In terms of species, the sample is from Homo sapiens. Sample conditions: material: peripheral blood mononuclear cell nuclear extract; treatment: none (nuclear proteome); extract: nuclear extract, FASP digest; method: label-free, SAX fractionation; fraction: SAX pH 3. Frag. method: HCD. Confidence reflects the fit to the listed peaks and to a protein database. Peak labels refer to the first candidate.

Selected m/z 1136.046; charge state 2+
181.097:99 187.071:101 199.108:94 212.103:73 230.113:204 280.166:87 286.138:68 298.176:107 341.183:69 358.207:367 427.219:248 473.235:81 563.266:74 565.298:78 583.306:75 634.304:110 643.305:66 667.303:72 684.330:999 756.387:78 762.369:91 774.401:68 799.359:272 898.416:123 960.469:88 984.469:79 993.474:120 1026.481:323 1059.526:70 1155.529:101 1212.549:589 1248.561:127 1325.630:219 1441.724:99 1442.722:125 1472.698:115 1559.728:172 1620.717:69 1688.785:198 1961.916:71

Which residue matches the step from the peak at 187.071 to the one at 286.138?
The step is 99.067; valine (V) has residue mass 99.068 and matches it.

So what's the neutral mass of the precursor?
Result 2270.077 Da; calc: (m/z − 1.00728) × 2.

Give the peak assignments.
- 358.21: y3 +PNK
- 473.24: y4 +D
- 684.33: y6 +PN
- 799.36: y7 +D
- 898.42: y8 +V
- 1026.48: y10 +GA
- 1155.53: y11 +E
- 1212.55: y12 +G
- 1325.63: y13 +L
- 1559.73: y15 +SF
- 1688.79: y16 +E
- 993.47: y19(2+) +PTV
- 187.07: b2 +GE
- 286.14: b3 +V
- 583.31: b6 +PTV
- 1059.53: b10
- 341.18: y3-NH3
- 667.30: y6-NH3
- 984.47: y19-H2O(2+)
- 565.30: b6-H2O
- 181.10: int(PT-H2O)
- 199.11: int(PT)
- 212.10: int(PN)
- 280.17: int(VPT-H2O)
- 298.18: int(VPT)
- 427.22: int(EVPT)

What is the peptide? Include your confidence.
GEVPTVESFLGEGAVDPNDPNK
Assignment confidence: very strong

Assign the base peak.
m/z 684.330 is labelled y6, which refers to the last 6 residues (PNDPNK), charge 1+.

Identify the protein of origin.
Ras GTPase-activating-like protein IQGAP2 (IQGAP2, Q13576), residues 1245 to 1266.

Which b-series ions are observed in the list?
b2, b3, b6 and b10.

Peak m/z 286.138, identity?
m/z 286.138 corresponds to b3, i.e. the first 3 residues (GEV), charge 1+.